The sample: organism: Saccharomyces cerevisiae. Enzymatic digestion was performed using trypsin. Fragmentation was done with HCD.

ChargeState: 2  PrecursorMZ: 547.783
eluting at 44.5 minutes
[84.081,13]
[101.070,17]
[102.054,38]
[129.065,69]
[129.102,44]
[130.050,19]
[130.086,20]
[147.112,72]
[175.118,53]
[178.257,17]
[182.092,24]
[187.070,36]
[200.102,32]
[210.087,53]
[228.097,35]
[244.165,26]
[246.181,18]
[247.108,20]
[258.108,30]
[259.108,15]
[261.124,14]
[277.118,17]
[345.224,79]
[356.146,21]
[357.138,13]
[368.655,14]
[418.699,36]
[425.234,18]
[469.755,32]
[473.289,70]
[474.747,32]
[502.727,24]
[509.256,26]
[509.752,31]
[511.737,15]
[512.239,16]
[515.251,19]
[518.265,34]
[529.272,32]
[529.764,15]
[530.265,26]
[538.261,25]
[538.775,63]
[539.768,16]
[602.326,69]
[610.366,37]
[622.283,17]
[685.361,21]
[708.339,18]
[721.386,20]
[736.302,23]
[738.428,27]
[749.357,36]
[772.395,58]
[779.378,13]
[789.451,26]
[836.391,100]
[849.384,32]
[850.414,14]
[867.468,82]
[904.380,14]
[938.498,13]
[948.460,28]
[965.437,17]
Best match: [+42.0106]-NAEQHNLVK (prob. 85%)
Modifications: acetylation on the N-terminus | Molecular formula: C46H75N15O16 | Monoisotopic mass: 1093.5516 Da | Share of listed intensity explained: 41% | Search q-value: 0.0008
What each peak is:
  84.081 imm K-NH3
  101.070 imm Q
  102.054 imm E
  129.065 a1
  129.102 y1-H2O
  130.086 y1-NH3
  147.112 y1
  200.102 a2
  210.087 b2-H2O
  228.097 b2
  246.181 y2
  357.138 b3
  368.655 b6^2+
  425.234 y7-H2O^2+
  469.755 y8^2+
  538.775 precursor-H2O^2+
  610.366 y5
  721.386 y6-NH3
  736.302 b6
  738.428 y6
  849.384 b7
  867.468 y7
  938.498 y8
  948.460 b8